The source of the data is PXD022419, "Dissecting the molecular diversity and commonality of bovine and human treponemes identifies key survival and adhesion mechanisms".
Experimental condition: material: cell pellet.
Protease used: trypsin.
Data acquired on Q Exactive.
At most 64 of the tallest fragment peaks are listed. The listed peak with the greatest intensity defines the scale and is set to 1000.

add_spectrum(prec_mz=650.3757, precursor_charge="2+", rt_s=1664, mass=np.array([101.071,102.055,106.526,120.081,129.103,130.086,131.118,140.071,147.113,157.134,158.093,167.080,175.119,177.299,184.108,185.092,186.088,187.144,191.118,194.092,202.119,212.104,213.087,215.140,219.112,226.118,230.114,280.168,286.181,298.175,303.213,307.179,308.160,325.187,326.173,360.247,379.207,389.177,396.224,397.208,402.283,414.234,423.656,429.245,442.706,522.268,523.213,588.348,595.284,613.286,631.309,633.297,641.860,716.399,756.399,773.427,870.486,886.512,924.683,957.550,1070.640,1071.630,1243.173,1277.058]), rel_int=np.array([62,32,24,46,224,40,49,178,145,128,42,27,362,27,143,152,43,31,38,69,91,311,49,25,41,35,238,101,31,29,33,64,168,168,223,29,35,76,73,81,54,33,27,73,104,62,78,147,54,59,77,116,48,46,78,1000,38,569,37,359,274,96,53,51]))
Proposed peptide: QTLAIGQGEVKR
Certainty: 0.99
Molecular formula: C55H98N18O18; Intensity explained: 61%; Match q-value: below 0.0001; Measured neutral mass: 1298.737 Da; Order taken from the database: Q1-T2, G6-Q7, G8-E9
Annotation:
a1	101.071
Imm-E	102.055
y1-NH3	158.093
y1	175.119
int GQ	186.088
int TL-CO	187.144
a2	202.119
b2-H2O	212.104
b2-NH3	213.087
int TL	215.140
b2	230.114
y2	303.213
b3-H2O	325.187
b3-NH3	326.173
b4-H2O	396.224
b4-NH3	397.208
y3	402.283
b4	414.234
y5	588.348
prec-NH3++	641.860
y7-NH3	756.399
y7	773.427
y8	886.512
y9	957.550
y10	1070.640